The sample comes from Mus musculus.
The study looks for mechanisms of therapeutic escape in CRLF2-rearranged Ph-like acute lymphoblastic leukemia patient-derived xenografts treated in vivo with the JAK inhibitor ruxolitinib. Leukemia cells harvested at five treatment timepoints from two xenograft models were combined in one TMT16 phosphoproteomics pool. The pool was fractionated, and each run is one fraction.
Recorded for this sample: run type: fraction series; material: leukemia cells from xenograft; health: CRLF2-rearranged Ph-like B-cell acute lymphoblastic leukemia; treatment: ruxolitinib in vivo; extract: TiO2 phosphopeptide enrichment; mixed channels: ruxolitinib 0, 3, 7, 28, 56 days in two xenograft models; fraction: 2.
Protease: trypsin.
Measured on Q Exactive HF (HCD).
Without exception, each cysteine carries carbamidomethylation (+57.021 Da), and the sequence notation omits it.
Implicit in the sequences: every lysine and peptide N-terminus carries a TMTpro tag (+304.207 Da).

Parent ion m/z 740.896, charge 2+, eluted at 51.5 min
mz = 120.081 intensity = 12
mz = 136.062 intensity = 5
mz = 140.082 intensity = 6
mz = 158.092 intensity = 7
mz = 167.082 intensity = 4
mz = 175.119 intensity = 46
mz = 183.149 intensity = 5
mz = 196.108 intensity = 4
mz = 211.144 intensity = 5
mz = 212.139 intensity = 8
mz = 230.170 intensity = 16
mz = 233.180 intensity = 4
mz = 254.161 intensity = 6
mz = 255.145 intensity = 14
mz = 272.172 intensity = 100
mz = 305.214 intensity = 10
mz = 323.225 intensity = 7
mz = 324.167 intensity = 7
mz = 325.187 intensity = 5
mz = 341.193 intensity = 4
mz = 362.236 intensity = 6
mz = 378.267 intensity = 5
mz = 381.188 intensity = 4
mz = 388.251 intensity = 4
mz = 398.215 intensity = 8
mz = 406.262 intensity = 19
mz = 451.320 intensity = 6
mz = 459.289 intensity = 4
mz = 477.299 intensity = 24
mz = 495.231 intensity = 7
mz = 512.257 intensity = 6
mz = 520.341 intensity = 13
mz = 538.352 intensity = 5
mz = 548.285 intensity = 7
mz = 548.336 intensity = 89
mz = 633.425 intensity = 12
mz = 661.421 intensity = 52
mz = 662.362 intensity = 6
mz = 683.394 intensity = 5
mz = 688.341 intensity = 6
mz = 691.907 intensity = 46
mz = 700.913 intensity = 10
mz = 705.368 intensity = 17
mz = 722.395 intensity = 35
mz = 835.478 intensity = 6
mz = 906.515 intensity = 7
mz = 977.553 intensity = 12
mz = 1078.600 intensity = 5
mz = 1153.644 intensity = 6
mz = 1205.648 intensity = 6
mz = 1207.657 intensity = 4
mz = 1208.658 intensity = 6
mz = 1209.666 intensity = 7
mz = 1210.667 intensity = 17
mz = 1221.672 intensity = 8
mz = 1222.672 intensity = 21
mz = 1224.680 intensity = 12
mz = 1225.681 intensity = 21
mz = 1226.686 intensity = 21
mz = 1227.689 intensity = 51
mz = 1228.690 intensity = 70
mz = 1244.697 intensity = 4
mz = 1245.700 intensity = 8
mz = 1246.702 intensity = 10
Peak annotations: 158.092 y1-NH3; 175.119 y1; 183.149 internal IP-CO; 211.144 internal IP; 254.161 y2-H2O; 255.145 y2-NH3; 272.172 y2; 305.214 whole tag; 325.187 internal PIN; 341.193 y3-H3PO4; 378.267 a1; 398.215 y4-H3PO4; 406.262 b1; 459.289 b2-H2O; 477.299 b2; 512.257 y5-H3PO4; 520.341 a3; 548.336 b3; 633.425 a4; 661.421 b4; 691.907 parent-H3PO4^2+; 722.395 y7-H3PO4; 835.478 y8-H3PO4; 906.515 y9-H3PO4; 977.553 y10-H3PO4
ID: TAAIPINGS[Phospho]PR [99%]
Modified residues: phosphorylation on S9
Bonds covered: 6 of 10
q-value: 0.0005
Source protein: Retinoblastoma-associated protein (Rb1, P13405)
Location: 235-245
Protein's organism: Mus musculus
Order not shown by the fragments: P5-S9